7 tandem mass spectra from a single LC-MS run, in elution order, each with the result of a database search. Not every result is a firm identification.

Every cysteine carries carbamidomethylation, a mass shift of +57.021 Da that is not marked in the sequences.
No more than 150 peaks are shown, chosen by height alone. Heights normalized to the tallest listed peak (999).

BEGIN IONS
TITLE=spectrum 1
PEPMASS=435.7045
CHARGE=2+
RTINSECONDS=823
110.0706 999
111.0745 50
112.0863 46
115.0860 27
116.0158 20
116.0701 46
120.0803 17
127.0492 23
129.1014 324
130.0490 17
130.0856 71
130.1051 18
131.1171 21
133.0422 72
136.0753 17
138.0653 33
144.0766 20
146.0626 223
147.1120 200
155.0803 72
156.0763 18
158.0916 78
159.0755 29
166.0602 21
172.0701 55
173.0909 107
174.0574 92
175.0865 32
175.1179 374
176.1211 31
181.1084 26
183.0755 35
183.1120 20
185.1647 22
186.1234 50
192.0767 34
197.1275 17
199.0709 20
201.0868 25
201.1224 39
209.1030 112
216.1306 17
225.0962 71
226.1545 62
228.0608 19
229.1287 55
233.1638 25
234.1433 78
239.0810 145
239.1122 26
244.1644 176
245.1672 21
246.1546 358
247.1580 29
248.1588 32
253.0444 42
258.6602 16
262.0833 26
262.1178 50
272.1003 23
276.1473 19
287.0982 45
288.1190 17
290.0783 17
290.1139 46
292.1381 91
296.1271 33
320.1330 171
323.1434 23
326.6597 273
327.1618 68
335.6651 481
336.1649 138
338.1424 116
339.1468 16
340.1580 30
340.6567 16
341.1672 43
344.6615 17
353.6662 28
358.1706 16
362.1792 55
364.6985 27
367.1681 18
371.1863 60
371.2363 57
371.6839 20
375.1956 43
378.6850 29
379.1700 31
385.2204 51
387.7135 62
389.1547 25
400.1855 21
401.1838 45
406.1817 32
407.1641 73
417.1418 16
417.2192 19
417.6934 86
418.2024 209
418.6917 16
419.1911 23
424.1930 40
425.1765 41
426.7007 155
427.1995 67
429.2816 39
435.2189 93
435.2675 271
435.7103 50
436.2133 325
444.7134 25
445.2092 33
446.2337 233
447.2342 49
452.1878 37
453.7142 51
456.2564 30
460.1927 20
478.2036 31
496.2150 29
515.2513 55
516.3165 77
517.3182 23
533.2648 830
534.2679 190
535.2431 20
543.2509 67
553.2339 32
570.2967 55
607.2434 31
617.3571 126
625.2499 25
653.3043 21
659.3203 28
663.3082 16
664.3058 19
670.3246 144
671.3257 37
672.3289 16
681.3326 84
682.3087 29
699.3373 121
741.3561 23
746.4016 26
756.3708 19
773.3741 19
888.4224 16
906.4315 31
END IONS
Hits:
#1 EAHSAEAR, probability 99%
Peak identities:
m/z 175.1179: y1+
m/z 246.1546: y2+
m/z 375.1956: y3+
m/z 446.2337: y4+
m/z 533.2648: y5+
m/z 670.3246: y6+
m/z 335.6651: y6++
m/z 741.3561: y7+
m/z 371.1863: y7++
m/z 201.0868: b2+
m/z 338.1424: b3+
m/z 425.1765: b4+
m/z 496.2150: b5+
m/z 625.2499: b6+
m/z 158.0916: y1-NH3+
m/z 229.1287: y2-NH3+
m/z 358.1706: y3-NH3+
m/z 515.2513: y5-H2O+
m/z 653.3043: y6-NH3+
m/z 326.6597: y6-H2O++
m/z 362.1792: y7-H2O++
m/z 183.0755: b2-H2O+
m/z 320.1330: b3-H2O+
m/z 407.1641: b4-H2O+
m/z 478.2036: b5-H2O+
m/z 607.2434: b6-H2O+
m/z 173.0909: a2+
m/z 426.7007: prec-H2O++
m/z 159.0755: int SA
m/z 181.1084: int AH-CO
m/z 209.1030: int AH
m/z 225.0962: int HS
m/z 288.1190: int SAE
m/z 367.1681: int AHSA
m/z 110.0706: immonium H
m/z 112.0863: immonium R-NH3
m/z 111.0745: immonium H isotope
m/z 176.1211: y1+ isotope
m/z 247.1580: y2+ isotope
m/z 327.1618: y6-H2O++ isotope
m/z 336.1649: y6++ isotope
m/z 339.1468: b3+ isotope
m/z 427.1995: prec-H2O++ isotope
m/z 447.2342: y4+ isotope
m/z 534.2679: y5+ isotope
m/z 671.3257: y6+ isotope
m/z 672.3289: y6+ 2nd isotope

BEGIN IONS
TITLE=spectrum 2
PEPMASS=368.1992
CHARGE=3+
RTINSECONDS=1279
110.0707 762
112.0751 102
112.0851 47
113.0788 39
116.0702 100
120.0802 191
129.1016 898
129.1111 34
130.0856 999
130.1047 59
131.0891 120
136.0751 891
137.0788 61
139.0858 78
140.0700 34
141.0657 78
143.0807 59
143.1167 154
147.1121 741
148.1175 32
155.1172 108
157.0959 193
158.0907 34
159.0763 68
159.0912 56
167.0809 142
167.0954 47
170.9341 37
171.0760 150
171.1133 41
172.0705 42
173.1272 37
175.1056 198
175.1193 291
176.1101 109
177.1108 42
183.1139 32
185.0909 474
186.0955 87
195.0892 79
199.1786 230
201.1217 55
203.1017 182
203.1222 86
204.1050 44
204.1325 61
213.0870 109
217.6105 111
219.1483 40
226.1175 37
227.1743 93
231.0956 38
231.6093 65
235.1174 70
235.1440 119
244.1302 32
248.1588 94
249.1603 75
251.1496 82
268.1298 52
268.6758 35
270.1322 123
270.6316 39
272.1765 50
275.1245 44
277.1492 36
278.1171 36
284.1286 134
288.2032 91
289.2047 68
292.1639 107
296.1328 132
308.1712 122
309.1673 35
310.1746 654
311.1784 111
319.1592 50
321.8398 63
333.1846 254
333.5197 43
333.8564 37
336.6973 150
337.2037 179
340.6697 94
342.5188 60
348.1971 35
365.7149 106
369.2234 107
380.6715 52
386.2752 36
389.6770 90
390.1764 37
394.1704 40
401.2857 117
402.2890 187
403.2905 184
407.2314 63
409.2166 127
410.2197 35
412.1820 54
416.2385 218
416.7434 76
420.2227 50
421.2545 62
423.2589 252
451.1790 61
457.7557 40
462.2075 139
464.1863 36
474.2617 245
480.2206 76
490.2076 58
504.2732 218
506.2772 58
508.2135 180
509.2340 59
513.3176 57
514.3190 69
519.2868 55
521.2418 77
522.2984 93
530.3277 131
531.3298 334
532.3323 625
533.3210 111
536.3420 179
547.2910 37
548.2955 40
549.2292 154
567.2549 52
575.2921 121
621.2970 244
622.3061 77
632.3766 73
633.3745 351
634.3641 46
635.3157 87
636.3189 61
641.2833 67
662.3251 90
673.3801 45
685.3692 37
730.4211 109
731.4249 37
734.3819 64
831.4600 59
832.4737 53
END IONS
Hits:
#1 ST[Dehydrated]TTGHLIYK, probability 40%
#2 S[Dehydrated]TTTGHLIYK, probability 30%
#3 STT[Dehydrated]TGHLIYK, probability 15%
#4 another sequence or form, probability 15%
Peak identities for the leading candidate:
m/z 147.1121: y1+
m/z 310.1746: y2+
m/z 423.2589: y3+
m/z 536.3420: y4+
m/z 268.6758: y4++
m/z 337.2037: y5++
m/z 730.4211: y6+
m/z 365.7149: y6++
m/z 416.2385: y7++
m/z 171.0760: b2+
m/z 567.2549: b6+
m/z 284.1286: b6++
m/z 340.6697: b7++
m/z 129.1016: y1-H2O+
m/z 130.0856: y1-NH3+
m/z 292.1639: y2-H2O+
m/z 407.2314: y7-H2O++
m/z 457.7557: y8-H2O++
m/z 412.1820: b5-H2O+
m/z 275.1245: b6-H2O++
m/z 662.3251: b7-H2O+
m/z 143.0807: a2+
m/z 244.1302: a3+
m/z 296.1328: int TGH
m/z 308.1712: int GHL
m/z 409.2166: int TGHL
m/z 421.2545: int GHLI
m/z 110.0707: immonium H
m/z 136.0751: immonium Y
m/z 130.1047: y1-H2O+ isotope
m/z 131.0891: y1-NH3+ isotope
m/z 137.0788: immonium Y isotope
m/z 148.1175: y1+ isotope
m/z 311.1784: y2+ isotope
m/z 410.2197: int TGHL isotope
m/z 416.7434: y7++ isotope
m/z 731.4249: y6+ isotope

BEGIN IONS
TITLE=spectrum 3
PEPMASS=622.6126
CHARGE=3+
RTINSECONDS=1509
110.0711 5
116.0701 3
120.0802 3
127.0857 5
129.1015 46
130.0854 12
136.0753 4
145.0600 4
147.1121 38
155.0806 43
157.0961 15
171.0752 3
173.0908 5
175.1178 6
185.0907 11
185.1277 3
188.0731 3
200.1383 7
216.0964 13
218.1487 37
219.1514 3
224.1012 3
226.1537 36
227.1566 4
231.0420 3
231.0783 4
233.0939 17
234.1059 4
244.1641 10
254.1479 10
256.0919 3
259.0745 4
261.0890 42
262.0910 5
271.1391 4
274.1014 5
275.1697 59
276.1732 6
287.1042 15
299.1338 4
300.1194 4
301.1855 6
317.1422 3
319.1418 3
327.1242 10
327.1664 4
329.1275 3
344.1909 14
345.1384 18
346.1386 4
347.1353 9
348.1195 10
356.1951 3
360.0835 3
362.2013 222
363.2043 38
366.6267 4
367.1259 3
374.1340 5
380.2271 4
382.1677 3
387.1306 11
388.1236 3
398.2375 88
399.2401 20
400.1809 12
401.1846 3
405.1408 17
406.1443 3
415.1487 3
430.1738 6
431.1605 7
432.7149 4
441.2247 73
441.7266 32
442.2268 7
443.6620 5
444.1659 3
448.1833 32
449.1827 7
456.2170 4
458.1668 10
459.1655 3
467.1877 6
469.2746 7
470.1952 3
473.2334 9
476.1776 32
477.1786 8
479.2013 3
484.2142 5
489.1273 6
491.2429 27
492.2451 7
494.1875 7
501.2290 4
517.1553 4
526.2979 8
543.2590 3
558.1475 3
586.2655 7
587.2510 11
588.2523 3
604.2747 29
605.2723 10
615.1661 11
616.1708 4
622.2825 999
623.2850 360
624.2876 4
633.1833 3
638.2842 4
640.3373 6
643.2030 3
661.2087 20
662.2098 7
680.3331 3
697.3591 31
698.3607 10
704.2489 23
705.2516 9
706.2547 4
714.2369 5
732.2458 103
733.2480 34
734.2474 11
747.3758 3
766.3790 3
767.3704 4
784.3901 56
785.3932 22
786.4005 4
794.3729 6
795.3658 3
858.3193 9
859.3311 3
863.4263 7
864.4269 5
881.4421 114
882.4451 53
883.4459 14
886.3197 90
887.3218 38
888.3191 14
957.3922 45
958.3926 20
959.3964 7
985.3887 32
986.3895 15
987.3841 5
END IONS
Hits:
#1 M[Oxidation]E[Dehydrated]EESGAPGVPSGNGAPGPK, probability 50%
#2 M[Oxidation]EE[Dehydrated]ESGAPGVPSGNGAPGPK, probability 15%
#3 M[Oxidation]EEE[Dehydrated]SGAPGVPSGNGAPGPK, probability 15%
#4 M[Oxidation]EEES[Dehydrated]GAPGVPSGNGAPGPK, probability 10%
Peak identities for the leading candidate:
m/z 147.1121: y1+
m/z 244.1641: y2+
m/z 301.1855: y3+
m/z 398.2375: y4+
m/z 469.2746: y5+
m/z 526.2979: y6+
m/z 640.3373: y7+
m/z 697.3591: y8+
m/z 784.3901: y9+
m/z 881.4421: y10+
m/z 441.2247: y10++
m/z 259.0745: b2+
m/z 517.1553: b4+
m/z 661.2087: b6+
m/z 732.2458: b7+
m/z 886.3197: b9+
m/z 985.3887: b10+
m/z 129.1015: y1-H2O+
m/z 130.0854: y1-NH3+
m/z 226.1537: y2-H2O+
m/z 380.2271: y4-H2O+
m/z 680.3331: y8-NH3+
m/z 766.3790: y9-H2O+
m/z 767.3704: y9-NH3+
m/z 863.4263: y10-H2O+
m/z 432.7149: y10-NH3++
m/z 643.2030: b6-H2O+
m/z 714.2369: b7-H2O+
m/z 231.0783: a2+
m/z 704.2489: a7+
m/z 858.3193: a9+
m/z 957.3922: a10+
m/z 127.0857: int PG-CO
m/z 145.0600: int SG
m/z 155.0806: int PG
m/z 157.0961: int GV
m/z 185.0907: int PS
m/z 216.0964: int SGA
m/z 254.1479: int PGV
m/z 256.0919: int ESG-H2O
m/z 274.1014: int ESG
m/z 345.1384: int ESGA
m/z 484.2142: int PSGNGA
m/z 227.1566: y2-H2O+ isotope
m/z 346.1386: int ESGA isotope
m/z 399.2401: y4+ isotope
m/z 441.7266: y10++ isotope
m/z 442.2268: y10++ 2nd isotope
m/z 662.2098: b6+ isotope
m/z 698.3607: y8+ isotope
m/z 705.2516: a7+ isotope
m/z 706.2547: a7+ 2nd isotope
m/z 733.2480: b7+ isotope
m/z 734.2474: b7+ 2nd isotope
m/z 785.3932: y9+ isotope
m/z 786.4005: y9+ 2nd isotope
m/z 864.4269: y10-H2O+ isotope
m/z 882.4451: y10+ isotope
m/z 883.4459: y10+ 2nd isotope
m/z 887.3218: b9+ isotope
m/z 888.3191: b9+ 2nd isotope
m/z 958.3926: a10+ isotope
m/z 959.3964: a10+ 2nd isotope
m/z 986.3895: b10+ isotope
m/z 987.3841: b10+ 2nd isotope

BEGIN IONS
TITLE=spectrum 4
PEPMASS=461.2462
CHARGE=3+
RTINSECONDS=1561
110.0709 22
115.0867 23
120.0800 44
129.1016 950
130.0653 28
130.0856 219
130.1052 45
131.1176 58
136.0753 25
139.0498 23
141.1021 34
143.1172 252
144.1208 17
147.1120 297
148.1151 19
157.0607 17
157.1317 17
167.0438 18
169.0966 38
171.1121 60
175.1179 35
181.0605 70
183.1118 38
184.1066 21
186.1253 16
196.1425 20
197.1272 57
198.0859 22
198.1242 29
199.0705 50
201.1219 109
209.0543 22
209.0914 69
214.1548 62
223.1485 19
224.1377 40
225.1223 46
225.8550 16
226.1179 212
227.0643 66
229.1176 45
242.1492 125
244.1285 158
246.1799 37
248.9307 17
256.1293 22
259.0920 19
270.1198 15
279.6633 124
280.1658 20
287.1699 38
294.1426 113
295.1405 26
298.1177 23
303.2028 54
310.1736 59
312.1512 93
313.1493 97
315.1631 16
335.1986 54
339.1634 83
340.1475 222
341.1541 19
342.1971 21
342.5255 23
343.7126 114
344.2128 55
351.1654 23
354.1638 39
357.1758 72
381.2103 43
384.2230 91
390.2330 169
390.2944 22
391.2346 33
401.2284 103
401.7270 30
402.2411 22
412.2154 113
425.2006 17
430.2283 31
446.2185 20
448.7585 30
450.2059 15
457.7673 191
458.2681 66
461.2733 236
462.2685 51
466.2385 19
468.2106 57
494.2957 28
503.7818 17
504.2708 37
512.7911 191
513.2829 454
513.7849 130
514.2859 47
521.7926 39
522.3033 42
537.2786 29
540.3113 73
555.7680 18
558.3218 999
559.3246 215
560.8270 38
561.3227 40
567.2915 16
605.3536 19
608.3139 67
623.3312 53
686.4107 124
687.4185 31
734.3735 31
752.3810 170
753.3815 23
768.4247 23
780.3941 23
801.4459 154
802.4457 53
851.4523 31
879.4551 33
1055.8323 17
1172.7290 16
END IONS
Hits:
#1 [Glu->pyro-Glu]-EDLQLDKPASGVK, probability 75%
#2 another sequence or form, probability 25%
Peak identities:
m/z 147.1120: y1+
m/z 246.1799: y2+
m/z 303.2028: y3+
m/z 390.2330: y4+
m/z 558.3218: y6+
m/z 279.6633: y6++
m/z 686.4107: y7+
m/z 343.7126: y7++
m/z 801.4459: y8+
m/z 401.2284: y8++
m/z 457.7673: y9++
m/z 521.7926: y10++
m/z 227.0643: b2+
m/z 340.1475: b3+
m/z 468.2106: b4+
m/z 129.1016: y1-H2O+
m/z 130.0856: y1-NH3+
m/z 540.3113: y6-H2O+
m/z 335.1986: y7-NH3++
m/z 448.7585: y9-H2O++
m/z 512.7911: y10-H2O++
m/z 513.2829: y10-NH3++
m/z 209.0543: b2-H2O+
m/z 199.0705: a2+
m/z 312.1512: a3+
m/z 141.1021: int PA-CO
m/z 169.0966: int PA
m/z 201.1219: int DL-CO
m/z 214.1548: int LQ-CO
m/z 229.1176: int DL
m/z 242.1492: int LQ
m/z 244.1285: int DK
m/z 256.1293: int PAS
m/z 313.1493: int PASG
m/z 315.1631: int ASGV
m/z 357.1758: int DLQ
m/z 384.2230: int KPAS
m/z 412.2154: int DKPA
m/z 130.1052: y1-H2O+ isotope
m/z 148.1151: y1+ isotope
m/z 280.1658: y6++ isotope
m/z 341.1541: b3+ isotope
m/z 344.2128: y7++ isotope
m/z 391.2346: y4+ isotope
m/z 401.7270: y8++ isotope
m/z 458.2681: y9++ isotope
m/z 513.7849: y10-NH3++ isotope
m/z 514.2859: y10-NH3++ 2nd isotope
m/z 559.3246: y6+ isotope
m/z 687.4185: y7+ isotope
m/z 802.4457: y8+ isotope

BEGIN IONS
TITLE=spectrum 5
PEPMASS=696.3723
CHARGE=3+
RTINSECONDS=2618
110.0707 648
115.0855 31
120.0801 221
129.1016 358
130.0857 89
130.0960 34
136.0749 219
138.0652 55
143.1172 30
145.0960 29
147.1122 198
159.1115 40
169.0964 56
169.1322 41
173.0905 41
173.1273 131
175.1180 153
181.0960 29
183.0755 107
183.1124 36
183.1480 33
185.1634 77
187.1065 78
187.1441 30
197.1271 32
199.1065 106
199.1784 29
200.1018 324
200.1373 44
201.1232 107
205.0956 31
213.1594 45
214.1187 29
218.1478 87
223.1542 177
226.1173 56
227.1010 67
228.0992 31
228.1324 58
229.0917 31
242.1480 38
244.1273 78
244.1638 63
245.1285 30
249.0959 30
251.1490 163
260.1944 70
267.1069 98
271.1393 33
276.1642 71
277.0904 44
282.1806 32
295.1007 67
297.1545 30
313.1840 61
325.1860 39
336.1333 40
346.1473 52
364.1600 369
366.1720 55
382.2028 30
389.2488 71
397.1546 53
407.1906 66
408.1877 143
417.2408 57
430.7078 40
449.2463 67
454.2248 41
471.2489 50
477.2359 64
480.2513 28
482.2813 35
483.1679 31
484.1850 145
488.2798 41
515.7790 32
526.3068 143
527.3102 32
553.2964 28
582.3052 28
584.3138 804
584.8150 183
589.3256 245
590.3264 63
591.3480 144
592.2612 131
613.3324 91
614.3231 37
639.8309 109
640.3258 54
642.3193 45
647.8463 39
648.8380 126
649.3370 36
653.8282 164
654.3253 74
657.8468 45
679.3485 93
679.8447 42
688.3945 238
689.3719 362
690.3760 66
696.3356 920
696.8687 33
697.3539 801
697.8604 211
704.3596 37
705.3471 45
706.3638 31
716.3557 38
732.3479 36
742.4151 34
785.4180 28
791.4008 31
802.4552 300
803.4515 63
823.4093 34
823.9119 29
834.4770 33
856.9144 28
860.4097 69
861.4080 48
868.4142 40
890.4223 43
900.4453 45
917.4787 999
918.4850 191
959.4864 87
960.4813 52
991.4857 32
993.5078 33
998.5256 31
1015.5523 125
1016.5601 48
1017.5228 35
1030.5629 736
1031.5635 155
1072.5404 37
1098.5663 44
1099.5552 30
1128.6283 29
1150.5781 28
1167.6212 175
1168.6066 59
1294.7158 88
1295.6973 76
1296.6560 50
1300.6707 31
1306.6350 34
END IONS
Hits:
#1 DKYPN[Deamidated]LQVIGGNVVTAAQAK, probability 95%
Peak identities:
m/z 147.1122: y1+
m/z 218.1478: y2+
m/z 417.2408: y4+
m/z 488.2798: y5+
m/z 589.3256: y6+
m/z 688.3945: y7+
m/z 1015.5523: y11+
m/z 1128.6283: y12+
m/z 244.1273: b2+
m/z 407.1906: b3+
m/z 732.3479: b6+
m/z 860.4097: b7+
m/z 430.7078: b7++
m/z 959.4864: b8+
m/z 129.1016: y1-H2O+
m/z 130.0857: y1-NH3+
m/z 200.1373: y2-H2O+
m/z 201.1232: y2-NH3+
m/z 471.2489: y5-NH3+
m/z 998.5256: y11-NH3+
m/z 226.1173: b2-H2O+
m/z 227.1010: b2-NH3+
m/z 1168.6066: b11-H2O+
m/z 642.3193: b12-NH3++
m/z 704.3596: a6+
m/z 136.0749: immonium Y
m/z 245.1285: b2+ isotope
m/z 590.3264: y6+ isotope
m/z 861.4080: b7+ isotope
m/z 960.4813: b8+ isotope
m/z 1016.5601: y11+ isotope

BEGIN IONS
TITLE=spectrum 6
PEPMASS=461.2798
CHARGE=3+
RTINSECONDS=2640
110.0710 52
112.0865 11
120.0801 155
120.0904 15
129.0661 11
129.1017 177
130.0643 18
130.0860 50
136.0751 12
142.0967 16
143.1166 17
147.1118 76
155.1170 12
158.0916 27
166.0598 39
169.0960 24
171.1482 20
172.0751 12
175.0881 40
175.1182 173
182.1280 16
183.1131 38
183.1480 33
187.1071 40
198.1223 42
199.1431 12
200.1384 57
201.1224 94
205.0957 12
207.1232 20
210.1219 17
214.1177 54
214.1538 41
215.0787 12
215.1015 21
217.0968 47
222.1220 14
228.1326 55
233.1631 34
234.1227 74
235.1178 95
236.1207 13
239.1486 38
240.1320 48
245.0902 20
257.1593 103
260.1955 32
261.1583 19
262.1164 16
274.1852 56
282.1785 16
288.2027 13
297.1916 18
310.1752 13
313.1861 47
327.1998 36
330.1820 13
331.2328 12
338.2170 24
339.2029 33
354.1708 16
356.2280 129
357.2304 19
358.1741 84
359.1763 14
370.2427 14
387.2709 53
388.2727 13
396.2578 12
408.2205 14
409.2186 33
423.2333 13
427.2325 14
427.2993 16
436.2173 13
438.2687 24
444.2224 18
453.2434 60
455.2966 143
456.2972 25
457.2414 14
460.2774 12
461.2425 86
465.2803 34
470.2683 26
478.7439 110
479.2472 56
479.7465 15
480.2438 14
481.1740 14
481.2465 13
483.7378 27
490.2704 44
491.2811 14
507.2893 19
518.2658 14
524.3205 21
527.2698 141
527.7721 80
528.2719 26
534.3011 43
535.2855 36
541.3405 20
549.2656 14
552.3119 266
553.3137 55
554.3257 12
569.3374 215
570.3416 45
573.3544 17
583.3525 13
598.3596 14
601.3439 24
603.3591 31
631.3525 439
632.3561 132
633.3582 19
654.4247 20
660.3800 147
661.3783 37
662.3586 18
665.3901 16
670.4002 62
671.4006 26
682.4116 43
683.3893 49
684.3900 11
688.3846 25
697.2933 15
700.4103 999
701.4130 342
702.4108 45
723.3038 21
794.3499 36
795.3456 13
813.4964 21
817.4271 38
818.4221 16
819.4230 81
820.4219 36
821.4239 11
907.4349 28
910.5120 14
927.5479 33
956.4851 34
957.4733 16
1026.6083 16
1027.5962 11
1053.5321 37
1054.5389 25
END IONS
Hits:
#1 KQVVNIPS[Dehydrated]FIVR, probability 85%
#2 another sequence or form, probability 15%
Peak identities:
m/z 175.1182: y1+
m/z 274.1852: y2+
m/z 387.2709: y3+
m/z 603.3591: y5+
m/z 700.4103: y6+
m/z 813.4964: y7+
m/z 927.5479: y8+
m/z 1026.6083: y9+
m/z 257.1593: b2+
m/z 356.2280: b3+
m/z 455.2966: b4+
m/z 569.3374: b5+
m/z 158.0916: y1-NH3+
m/z 370.2427: y3-NH3+
m/z 683.3893: y6-NH3+
m/z 910.5120: y8-NH3+
m/z 239.1486: b2-H2O+
m/z 240.1320: b2-NH3+
m/z 120.0801: b2-H2O++
m/z 338.2170: b3-H2O+
m/z 339.2029: b3-NH3+
m/z 438.2687: b4-NH3+
m/z 552.3119: b5-NH3+
m/z 665.3901: b6-NH3+
m/z 427.2993: a4+
m/z 541.3405: a5+
m/z 171.1482: int VV-CO
m/z 199.1431: int VV
m/z 200.1384: int QV-CO
m/z 214.1177: int VN
m/z 217.0968: int S[Dehydrated]F
m/z 228.1326: int QV
m/z 233.1631: int FI-CO
m/z 261.1583: int FI
m/z 313.1861: int VVN
m/z 327.1998: int QVV
m/z 330.1820: int S[Dehydrated]FI
m/z 427.2325: int IPS[Dehydrated]F
m/z 112.0865: immonium R-NH3
m/z 357.2304: b3+ isotope
m/z 388.2727: y3+ isotope
m/z 456.2972: b4+ isotope
m/z 553.3137: b5-NH3+ isotope
m/z 570.3416: b5+ isotope
m/z 684.3900: y6-NH3+ isotope
m/z 701.4130: y6+ isotope
m/z 702.4108: y6+ 2nd isotope

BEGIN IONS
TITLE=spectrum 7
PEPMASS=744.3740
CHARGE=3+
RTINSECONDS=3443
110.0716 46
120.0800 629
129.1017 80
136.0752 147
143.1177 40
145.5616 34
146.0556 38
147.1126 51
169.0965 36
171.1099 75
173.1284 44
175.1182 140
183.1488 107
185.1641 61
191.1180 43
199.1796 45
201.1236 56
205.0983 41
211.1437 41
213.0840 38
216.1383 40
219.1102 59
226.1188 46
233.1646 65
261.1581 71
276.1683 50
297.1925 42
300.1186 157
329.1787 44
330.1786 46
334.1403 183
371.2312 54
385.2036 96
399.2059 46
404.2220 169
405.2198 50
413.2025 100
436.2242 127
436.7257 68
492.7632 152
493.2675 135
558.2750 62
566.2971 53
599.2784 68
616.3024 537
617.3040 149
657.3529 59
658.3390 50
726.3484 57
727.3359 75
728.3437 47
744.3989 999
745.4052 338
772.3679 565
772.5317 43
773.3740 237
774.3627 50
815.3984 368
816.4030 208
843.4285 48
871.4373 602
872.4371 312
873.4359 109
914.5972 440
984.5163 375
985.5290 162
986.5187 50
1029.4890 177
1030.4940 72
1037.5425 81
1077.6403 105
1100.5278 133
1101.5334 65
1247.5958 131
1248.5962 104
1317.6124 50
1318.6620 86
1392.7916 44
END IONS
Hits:
#1 M[Oxidation]LIAMVD[Dehydrated]VIFADVAQPDQTR, probability 40%
#2 MLIAM[Oxidation]VD[Dehydrated]VIFADVAQPDQTR, probability 35%
#3 another sequence or form, probability 25%
Peak identities for the leading candidate:
m/z 175.1182: y1+
m/z 276.1683: y2+
m/z 404.2220: y3+
m/z 616.3024: y5+
m/z 815.3984: y7+
m/z 1029.4890: y9+
m/z 1100.5278: y10+
m/z 1247.5958: y11+
m/z 772.3679: b7+
m/z 871.4373: b8+
m/z 984.5163: b9+
m/z 599.2784: y5-NH3+
m/z 726.3484: y6-H2O+
m/z 727.3359: y6-NH3+
m/z 558.2750: b5-H2O+
m/z 191.1180: int FA-CO
m/z 213.0840: int PD
m/z 219.1102: int FA
m/z 226.1188: int QP
m/z 233.1646: int IF-CO
m/z 261.1581: int IF
m/z 334.1403: int FAD
m/z 120.0800: immonium F
m/z 617.3040: y5+ isotope
m/z 728.3437: y6-NH3+ isotope
m/z 773.3740: b7+ isotope
m/z 816.4030: y7+ isotope
m/z 872.4371: b8+ isotope
m/z 873.4359: b8+ 2nd isotope
m/z 1030.4940: y9+ isotope
m/z 1101.5334: y10+ isotope
m/z 1248.5962: y11+ isotope

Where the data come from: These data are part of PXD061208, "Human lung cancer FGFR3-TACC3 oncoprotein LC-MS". Material from Homo sapiens was analysed. The study looks for interaction partners that may mediate oncogenesis driven by the FGFR3-TACC3 fusion in lung cancer. FLAG immunoprecipitates from A549 cells expressing FGFR3 or one of two FGFR3-TACC3 fusion variants (FTS, FTL) were analysed by label-free quantitative proteomics. Conditions of this sample: strain: A549; material: cell lysate immunoprecipitate; genotype: FGFR3 overexpression; extract: anti-FLAG immunoprecipitation. The digest was prepared with trypsin. Tandem mass spectra were obtained on Orbitrap Exploris 480 by means of HCD fragmentation.